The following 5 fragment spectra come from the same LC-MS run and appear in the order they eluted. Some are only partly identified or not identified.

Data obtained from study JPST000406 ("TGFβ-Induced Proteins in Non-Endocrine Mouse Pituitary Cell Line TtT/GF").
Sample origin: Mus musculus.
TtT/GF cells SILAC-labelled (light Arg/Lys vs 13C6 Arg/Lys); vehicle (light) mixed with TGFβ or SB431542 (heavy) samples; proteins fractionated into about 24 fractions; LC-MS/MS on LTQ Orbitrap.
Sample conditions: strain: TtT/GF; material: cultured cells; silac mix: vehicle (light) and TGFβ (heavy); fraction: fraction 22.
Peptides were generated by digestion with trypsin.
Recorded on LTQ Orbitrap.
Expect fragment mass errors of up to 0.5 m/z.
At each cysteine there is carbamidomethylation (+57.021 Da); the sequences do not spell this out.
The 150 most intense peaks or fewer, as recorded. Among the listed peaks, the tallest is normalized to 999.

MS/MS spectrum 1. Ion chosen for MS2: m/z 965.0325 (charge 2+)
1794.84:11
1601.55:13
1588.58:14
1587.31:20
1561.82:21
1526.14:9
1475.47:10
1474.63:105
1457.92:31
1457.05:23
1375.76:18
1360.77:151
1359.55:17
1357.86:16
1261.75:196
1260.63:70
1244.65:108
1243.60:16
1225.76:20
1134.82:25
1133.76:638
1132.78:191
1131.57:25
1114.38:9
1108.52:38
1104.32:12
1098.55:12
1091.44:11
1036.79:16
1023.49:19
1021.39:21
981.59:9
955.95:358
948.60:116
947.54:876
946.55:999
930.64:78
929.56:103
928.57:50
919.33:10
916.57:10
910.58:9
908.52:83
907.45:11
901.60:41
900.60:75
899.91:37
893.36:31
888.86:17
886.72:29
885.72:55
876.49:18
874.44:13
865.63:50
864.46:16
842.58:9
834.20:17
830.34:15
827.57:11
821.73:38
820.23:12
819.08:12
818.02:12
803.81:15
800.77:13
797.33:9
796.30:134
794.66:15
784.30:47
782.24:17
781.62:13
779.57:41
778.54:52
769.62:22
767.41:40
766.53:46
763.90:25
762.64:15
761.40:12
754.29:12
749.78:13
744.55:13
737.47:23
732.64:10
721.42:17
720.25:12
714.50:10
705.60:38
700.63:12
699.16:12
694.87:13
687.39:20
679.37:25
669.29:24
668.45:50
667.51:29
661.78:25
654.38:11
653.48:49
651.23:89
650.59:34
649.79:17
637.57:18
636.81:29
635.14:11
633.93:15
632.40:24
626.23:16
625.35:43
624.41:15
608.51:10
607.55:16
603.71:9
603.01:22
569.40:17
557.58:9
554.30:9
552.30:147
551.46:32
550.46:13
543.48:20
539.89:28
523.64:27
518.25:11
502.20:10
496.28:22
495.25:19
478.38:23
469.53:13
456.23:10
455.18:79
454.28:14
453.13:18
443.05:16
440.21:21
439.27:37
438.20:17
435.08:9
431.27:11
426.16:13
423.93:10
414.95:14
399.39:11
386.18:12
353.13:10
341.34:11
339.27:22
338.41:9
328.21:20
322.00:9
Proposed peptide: QVDIVITCTGNK[Label:13C(6)]NVVTR[Label:13C(6)]
Probability correct: 70%
Lower-ranked matches: QVDIIVTCTGNK[Label:13C(6)]NVVTR[Label:13C(6)], probability 30%
These differ by one swap of neighbours.
Explained peaks (best match): b4-17 (439.27) | b6-18 (650.59) | b6-17 (651.23) | b6 (668.45) | b6 13C (669.29) | y13^2 (737.47) | b7 (769.62) | b8 (929.56) | b8 13C (930.64) | precursor-18^2 (955.95) | y11-17 (1244.65) | y11 (1261.75)

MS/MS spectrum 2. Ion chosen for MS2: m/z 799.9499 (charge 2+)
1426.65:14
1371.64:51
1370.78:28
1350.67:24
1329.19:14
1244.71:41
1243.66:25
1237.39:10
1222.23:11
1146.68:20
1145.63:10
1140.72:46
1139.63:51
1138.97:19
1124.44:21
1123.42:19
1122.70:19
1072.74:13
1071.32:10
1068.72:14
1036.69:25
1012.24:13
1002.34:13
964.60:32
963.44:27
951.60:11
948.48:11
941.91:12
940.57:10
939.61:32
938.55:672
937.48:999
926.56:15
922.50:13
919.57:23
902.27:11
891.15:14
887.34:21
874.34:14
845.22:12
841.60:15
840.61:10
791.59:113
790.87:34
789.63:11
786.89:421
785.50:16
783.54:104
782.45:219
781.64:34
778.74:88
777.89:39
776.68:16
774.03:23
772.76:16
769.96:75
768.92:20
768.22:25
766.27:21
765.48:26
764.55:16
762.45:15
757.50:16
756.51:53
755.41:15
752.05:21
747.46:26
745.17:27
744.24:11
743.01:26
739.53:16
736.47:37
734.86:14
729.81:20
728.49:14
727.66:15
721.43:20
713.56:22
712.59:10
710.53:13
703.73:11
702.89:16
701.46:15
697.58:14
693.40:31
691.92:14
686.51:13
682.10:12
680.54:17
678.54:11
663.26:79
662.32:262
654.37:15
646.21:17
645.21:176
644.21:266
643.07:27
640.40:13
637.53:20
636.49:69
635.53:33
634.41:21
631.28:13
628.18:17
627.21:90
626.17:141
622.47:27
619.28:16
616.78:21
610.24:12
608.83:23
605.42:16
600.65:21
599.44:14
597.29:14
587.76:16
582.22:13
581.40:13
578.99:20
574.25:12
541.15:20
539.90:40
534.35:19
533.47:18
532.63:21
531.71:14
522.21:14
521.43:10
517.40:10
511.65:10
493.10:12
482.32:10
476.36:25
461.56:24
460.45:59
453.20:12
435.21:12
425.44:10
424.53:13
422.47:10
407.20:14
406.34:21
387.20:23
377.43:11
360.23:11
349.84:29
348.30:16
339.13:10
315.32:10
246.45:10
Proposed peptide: AGPYSSVPPPSVPLPK[Label:13C(6)]
Probability correct: 99%
Lower-ranked matches: nothing close
Mass error: +2.6 ppm
Cleavages seen: 4 of 15
Protein match: Nucleolar and coiled-body phosphoprotein 1 (Nolc1, E9Q5C9)
Residues: 295-310
Explained peaks: y4 (460.45) | y4 13C (461.56) | b5 (476.36) | a7 (634.41) | b7-18 (644.21) | b7 (662.32) | b7 13C (663.26) | y9-18 (919.57) | y9 (937.48) | y9 13C (938.55) | y10 (1036.69) | b12 (1139.63) | b12 13C (1140.72)

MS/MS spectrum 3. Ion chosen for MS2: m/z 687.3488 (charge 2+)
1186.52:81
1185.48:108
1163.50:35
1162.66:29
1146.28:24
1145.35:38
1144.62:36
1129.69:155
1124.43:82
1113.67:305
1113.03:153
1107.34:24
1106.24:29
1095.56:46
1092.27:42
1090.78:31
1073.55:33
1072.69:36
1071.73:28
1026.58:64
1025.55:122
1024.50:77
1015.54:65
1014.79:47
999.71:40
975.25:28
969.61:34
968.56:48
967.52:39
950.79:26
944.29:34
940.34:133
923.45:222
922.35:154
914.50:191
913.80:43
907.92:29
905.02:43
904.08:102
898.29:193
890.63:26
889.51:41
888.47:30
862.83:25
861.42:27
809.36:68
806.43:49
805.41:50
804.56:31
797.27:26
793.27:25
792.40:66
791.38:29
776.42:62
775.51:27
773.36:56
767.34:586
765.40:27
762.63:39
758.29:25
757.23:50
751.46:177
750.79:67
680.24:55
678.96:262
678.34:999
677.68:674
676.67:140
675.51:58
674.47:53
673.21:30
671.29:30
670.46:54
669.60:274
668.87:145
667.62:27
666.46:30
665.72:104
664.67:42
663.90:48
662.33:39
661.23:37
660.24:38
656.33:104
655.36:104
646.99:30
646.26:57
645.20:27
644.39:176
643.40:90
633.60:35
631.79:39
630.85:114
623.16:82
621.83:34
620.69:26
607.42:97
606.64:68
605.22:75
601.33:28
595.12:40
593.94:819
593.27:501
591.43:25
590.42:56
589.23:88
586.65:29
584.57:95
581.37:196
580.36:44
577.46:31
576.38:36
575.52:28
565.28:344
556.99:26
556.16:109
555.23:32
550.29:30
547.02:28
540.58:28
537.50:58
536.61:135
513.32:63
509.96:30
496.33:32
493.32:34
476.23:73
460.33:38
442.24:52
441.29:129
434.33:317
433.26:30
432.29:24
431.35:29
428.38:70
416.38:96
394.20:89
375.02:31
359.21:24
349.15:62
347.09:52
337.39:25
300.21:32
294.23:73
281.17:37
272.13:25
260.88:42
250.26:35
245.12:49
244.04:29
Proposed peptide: IMNTFSVM[Oxidation]PSPK[Label:13C(6)]
Probability correct: 99%
Lower-ranked matches: nothing close
Mass error: +0.3 ppm
Cleavages seen: 9 of 11
Explained peaks: b2 (245.12) | y2 (250.26) | y3 (337.39) | b3 (359.21) | y4-18 (416.38) | y4 (434.33) | b4 (460.33) | y10^2 (565.28) | y5 (581.37) | b5-18 (589.23) | b5 (607.42) | y11^2 (630.85) | precursor-18^2 (678.34) | y7 (767.34) | b7-17 (776.42) | y8 (914.50) | b8-18 (922.35) | b8-17 (923.45) | b8 (940.34) | y9 (1015.54) | b10 (1124.43) | y10 (1129.69)

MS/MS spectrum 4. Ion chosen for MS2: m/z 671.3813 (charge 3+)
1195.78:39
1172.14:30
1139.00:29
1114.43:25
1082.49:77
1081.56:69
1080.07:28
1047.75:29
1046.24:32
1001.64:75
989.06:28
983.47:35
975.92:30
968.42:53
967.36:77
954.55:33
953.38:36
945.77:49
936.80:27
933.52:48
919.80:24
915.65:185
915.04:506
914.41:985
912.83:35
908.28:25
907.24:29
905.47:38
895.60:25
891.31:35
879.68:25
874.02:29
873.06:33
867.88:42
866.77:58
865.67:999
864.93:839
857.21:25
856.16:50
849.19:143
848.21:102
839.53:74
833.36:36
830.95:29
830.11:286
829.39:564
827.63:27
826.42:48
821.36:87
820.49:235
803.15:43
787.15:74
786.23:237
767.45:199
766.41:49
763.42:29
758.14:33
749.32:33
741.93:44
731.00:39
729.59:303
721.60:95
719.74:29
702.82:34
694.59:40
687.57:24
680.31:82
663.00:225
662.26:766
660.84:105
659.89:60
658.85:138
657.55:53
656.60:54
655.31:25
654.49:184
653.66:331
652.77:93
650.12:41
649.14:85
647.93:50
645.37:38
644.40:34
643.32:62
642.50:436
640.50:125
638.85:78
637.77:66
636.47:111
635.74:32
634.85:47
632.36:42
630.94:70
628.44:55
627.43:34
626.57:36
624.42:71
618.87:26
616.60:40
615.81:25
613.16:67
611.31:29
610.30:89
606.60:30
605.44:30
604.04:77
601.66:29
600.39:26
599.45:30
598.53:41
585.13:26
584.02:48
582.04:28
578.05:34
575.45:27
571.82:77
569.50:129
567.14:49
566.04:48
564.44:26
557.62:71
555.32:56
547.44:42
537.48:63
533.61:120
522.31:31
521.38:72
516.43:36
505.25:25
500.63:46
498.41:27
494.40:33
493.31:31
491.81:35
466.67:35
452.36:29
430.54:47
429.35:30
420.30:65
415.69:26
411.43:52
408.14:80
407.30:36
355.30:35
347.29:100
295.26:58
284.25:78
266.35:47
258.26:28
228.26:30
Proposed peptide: SPVASIVYELNPNFK[Label:13C(6)]PPK[Label:13C(6)]
Probability correct: 99%
Lower-ranked matches: nothing close
Mass error: +2.0 ppm
Cleavages seen: 12 of 17
Protein match: Asparagine--tRNA ligase, cytoplasmic (Nars1, Q8BP47)
Residues: 379-396
Explained peaks: b3 (284.25) | y3 (347.29) | b4 (355.30) | y9^2 (533.61) | b6 (555.32) | y16^3 or y5-18 (610.30) | y5 (628.44) | y17^3 (642.50) | y11^2 (680.31) | y12^2 (729.59) | y13^2 (786.23) | y14-18^2 (820.49) | y14^2 (829.39) | y7 (839.53) | y15^2 (864.93) | y16^2 (914.41) | y10 (1195.78)

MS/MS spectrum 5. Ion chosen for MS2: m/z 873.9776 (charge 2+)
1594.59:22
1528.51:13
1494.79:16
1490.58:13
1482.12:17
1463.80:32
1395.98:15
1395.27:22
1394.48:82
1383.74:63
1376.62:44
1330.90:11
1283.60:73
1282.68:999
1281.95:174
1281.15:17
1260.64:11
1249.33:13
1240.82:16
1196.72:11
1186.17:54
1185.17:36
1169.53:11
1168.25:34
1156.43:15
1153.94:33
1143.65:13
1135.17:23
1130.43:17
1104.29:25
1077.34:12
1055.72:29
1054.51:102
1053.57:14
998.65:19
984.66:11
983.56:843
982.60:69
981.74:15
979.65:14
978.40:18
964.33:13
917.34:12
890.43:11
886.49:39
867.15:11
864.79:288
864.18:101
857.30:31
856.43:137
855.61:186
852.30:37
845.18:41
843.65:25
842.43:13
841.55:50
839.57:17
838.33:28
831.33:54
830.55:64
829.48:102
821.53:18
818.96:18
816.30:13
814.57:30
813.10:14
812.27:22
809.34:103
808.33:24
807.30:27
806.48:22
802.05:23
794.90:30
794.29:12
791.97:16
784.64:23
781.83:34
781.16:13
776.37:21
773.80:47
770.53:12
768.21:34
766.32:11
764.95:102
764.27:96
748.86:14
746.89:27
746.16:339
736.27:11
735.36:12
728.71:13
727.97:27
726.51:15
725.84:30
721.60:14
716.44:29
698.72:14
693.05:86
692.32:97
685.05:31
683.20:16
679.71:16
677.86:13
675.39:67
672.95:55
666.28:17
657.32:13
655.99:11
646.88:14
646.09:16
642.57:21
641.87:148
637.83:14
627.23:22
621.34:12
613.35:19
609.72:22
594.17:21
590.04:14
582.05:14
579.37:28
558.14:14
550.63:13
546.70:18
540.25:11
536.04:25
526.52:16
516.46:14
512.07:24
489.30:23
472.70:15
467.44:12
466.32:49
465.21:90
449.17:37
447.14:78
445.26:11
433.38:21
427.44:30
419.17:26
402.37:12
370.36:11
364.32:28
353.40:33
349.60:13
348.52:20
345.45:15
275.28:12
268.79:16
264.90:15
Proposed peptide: VTYTPMAPGSYLISIK[Label:13C(6)]
Probability correct: 99%
Lower-ranked matches: nothing close
Mass error: +2.1 ppm
Cleavages seen: 9 of 15
Protein match: Filamin-A (Flna, Q8BTM8)
Residues: 2485-2500
Explained peaks: b4-18 (447.14) | b4 (465.21) | y4 (466.32) | y4 13C (467.44) | y5 (579.37) | y12^2 (641.87) | b6-18 (675.39) | y13^2 (692.32) | b7 (764.27) | y14-18^2 (764.95) | y7 (829.48) | y7 13C (830.55) | precursor-18^2 (864.79) | y8 (886.49) | y9 (983.56) | y9 13C (984.66) | y10 (1054.51) | y12 (1282.68) | y12 13C (1283.60) | b13-18 (1376.62) | y13 (1383.74) | b13 (1394.48) | b14-18 (1463.80)